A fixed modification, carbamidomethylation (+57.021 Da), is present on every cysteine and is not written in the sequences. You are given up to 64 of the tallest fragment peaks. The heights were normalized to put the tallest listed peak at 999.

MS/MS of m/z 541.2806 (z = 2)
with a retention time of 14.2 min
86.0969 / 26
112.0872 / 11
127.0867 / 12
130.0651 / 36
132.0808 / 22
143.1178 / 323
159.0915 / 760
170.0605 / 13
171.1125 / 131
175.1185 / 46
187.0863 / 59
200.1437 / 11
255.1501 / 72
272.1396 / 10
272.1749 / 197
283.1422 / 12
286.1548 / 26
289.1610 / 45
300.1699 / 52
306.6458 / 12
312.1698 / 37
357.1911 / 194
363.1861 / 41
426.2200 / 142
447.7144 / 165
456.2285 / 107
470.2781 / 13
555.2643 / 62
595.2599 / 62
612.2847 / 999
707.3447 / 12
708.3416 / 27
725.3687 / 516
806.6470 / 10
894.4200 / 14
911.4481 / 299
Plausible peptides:
  AVWLGEHNR (99%)
Modified residues: none
Chemical formula: C48H72N16O13
Calculated mass: 1080.5465 Da
Mass error: +0.2 ppm
Matched intensity: 93%
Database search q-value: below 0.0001
Protein: Coronin (SMACR_02227, A0A8S8ZN49)
Organism: Sordaria macrospora
Neutral mass: 1080.547 Da
Residues the ladder does not order: A1-V2
What each peak is:
mz,ion
86.0969,Imm-L/I
112.0872,Imm-R-NH3
143.1178,a2
159.0915,Imm-W
171.1125,b2
175.1185,y1
272.1749,int WL-CO
286.1548,int VW
289.1610,y2
300.1699,int WL
306.6458,y5²⁺
357.1911,b3
363.1861,y6²⁺
426.2200,y3
447.7144,y7-NH3²⁺
456.2285,y7²⁺
470.2781,b4
555.2643,y4
595.2599,y5-NH3
612.2847,y5
708.3416,y6-NH3
725.3687,y6
894.4200,y7-NH3
911.4481,y7

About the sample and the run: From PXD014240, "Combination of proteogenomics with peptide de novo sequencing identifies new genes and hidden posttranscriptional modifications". Derived from Sordaria macrospora. Recorded for this sample: strain: R19027 (wild type); genotype: wild type; genome: PRJNA391581; material: mycelium; time: 7 days; medium: BMM liquid medium; method: trypsin digestion, pH 8. Peptides were generated by digestion with trypsin.